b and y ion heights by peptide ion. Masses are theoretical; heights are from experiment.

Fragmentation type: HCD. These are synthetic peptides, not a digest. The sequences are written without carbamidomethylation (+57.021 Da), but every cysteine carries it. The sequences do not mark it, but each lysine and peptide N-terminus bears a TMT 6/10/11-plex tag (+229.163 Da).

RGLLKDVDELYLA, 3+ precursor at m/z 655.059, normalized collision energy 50
193.639 → 20 = b1(2+)
203.139 → 150 = y2
222.150 → 30 = b2(2+)
278.692 → 20 = b3(2+)
386.271 → 160 = b1
513.863 → 50 = b5(2+)
556.377 → 50 = b3
571.377 → 740 = b6(2+)
620.911 → 110 = b7(2+)
669.461 → 100 = b4
678.424 → 1000 = b8(2+)
742.945 → 110 = b9(2+)
1141.746 → 30 = b6

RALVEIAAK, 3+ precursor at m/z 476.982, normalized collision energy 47
193.639 → 530 = b1(2+)
229.158 → 290 = b2(2+)
285.700 → 350 = b3(2+)
335.234 → 200 = b4(2+)
376.276 → 940 = y1
399.755 → 980 = b5(2+)
447.313 → 1000 = y2
456.297 → 120 = b6(2+)
457.308 → 200 = b2
491.816 → 60 = b7(2+)
518.350 → 990 = y3
570.393 → 290 = b3
631.434 → 160 = y4
669.461 → 180 = b4
760.477 → 40 = y5
798.503 → 590 = b5
911.588 → 70 = b6
982.625 → 40 = b7

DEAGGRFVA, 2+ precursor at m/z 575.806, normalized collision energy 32
189.123 → 105 = y2
345.197 → 535 = b1
408.214 → 1000 = b6(2+)
474.240 → 488 = b2
481.748 → 407 = b7(2+)
531.282 → 686 = b8(2+)
545.277 → 384 = b3
549.314 → 128 = y5
602.298 → 244 = b4
606.336 → 233 = y6
659.320 → 209 = b5
677.373 → 535 = y7
806.416 → 837 = y8

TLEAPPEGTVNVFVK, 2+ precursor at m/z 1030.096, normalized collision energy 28
331.218 → 90 = b1
376.276 → 260 = y1
444.302 → 110 = b2
475.344 → 90 = y2
573.345 → 450 = b3
622.413 → 140 = y3
644.382 → 1000 = b4
708.408 → 430 = y11(2+)
721.481 → 30 = y4
741.434 → 80 = b5
743.927 → 30 = y12(2+)
835.524 → 60 = y5
934.592 → 20 = y6
967.530 → 70 = b7
1024.551 → 20 = b8
1035.640 → 20 = y7
1092.661 → 70 = y8
1125.599 → 30 = b9
1221.704 → 10 = y9
1224.667 → 30 = b10
1318.757 → 80 = y10
1338.710 → 20 = b11
1415.810 → 470 = y11
1437.779 → 30 = b12
1486.847 → 120 = y12
1584.847 → 30 = b13
1615.889 → 30 = y13
1683.916 → 40 = b14
1728.973 → 20 = y14

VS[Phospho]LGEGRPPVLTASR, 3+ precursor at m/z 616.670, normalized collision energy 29
175.119 → 150 = y1
329.239 → 90 = b1
420.751 → 300 = y8(2+)
434.236 → 30 = y4
496.237 → 80 = b2
498.801 → 40 = y9(2+)
504.757 → 670 = b7(2+)
527.312 → 1000 = y10(2+)
547.320 → 40 = y5
591.833 → 110 = y11(2+)
620.344 → 260 = y12(2+)
666.343 → 40 = b4
676.886 → 600 = y13(2+)
743.441 → 60 = y7
760.385 → 30 = y14(2+)
793.929 → 50 = b13(2+)
795.385 → 170 = b5
837.445 → 50 = b14(2+)
840.494 → 600 = y8

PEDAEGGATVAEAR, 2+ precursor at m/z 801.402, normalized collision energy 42
175.119 → 750 = y1
246.156 → 1000 = y2
327.223 → 30 = b1
375.199 → 50 = y3
446.236 → 90 = y4
456.266 → 260 = b2
545.304 → 90 = y5
571.292 → 790 = b3
638.294 → 30 = y13(2+)
642.330 → 200 = b4
646.352 → 60 = y6
717.389 → 50 = y7
771.372 → 240 = b5
774.410 → 50 = y8
828.394 → 130 = b6
831.432 → 310 = y9
885.415 → 300 = b7
956.452 → 250 = b8
960.474 → 70 = y10
1031.512 → 490 = y11
1057.500 → 160 = b9
1146.539 → 90 = y12
1156.568 → 40 = b10
1227.605 → 30 = b11
1275.581 → 30 = y13
1427.685 → 90 = b13

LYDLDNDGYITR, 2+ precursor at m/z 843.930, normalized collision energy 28
175.119 → 143 = y1
343.254 → 286 = b1
506.318 → 143 = b2
609.336 → 1000 = y5
621.345 → 571 = b3
838.405 → 571 = y7
849.456 → 428 = b5
1066.516 → 428 = y9
1078.525 → 571 = b7
1344.607 → 143 = y11